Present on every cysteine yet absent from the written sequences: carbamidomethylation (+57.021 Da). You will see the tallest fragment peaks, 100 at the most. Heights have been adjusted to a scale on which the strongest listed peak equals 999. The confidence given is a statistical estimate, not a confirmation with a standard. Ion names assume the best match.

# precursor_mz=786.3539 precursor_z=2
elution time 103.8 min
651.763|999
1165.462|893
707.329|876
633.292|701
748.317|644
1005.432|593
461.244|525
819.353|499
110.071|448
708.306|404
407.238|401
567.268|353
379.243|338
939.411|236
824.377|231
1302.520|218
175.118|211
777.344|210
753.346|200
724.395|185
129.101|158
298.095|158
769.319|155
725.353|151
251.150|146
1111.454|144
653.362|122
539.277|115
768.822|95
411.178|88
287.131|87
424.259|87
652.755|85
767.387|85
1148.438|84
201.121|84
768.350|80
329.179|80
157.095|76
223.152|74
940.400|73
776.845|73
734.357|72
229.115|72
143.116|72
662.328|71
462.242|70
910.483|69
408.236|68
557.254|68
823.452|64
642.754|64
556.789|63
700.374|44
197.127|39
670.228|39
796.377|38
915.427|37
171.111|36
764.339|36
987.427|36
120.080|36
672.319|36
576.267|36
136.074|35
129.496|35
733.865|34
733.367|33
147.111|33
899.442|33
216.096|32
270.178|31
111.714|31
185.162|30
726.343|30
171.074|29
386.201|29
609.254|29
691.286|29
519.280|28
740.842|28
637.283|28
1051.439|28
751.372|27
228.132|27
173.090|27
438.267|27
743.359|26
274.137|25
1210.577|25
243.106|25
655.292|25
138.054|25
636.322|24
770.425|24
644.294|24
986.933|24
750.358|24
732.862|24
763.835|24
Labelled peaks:
110.071	imm. H
129.101	a2
157.095	b2
175.118	y1
223.152	int(LH-28)
251.150	int(LH)
270.178	b3
287.131	int(GTQ)
298.095	int(HC)
379.243	a4
407.238	b4
411.178	int(LHC)
461.244	y4
567.268	b5
576.267	y5
633.292	y6
642.754	y11-18^2
651.763	y11^2
708.306	y12^2
725.353	a6
748.317	y7
753.346	b6
777.344	parent-18^2
819.353	y8
824.377	b7
939.411	b8
987.427	y9-18
1005.432	y9
1111.454	b10
1148.438	y10-17
1165.462	y10
1302.520	y11
Best match: GVLHCWAN[Deamidated]GDGTQR (confident)
PTMs: deamidation on N8
Monoisotopic mass: 1570.6947 Da
Precursor error: -0.9 ppm
Backbone bonds with an ion: 10 of 13
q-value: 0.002
Precursor neutral mass: 1570.693 Da
Stretches of unproven order: G1-V2, G11-Q13

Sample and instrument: The digesting enzyme was trypsin. Acquired on Q Exactive with HCD.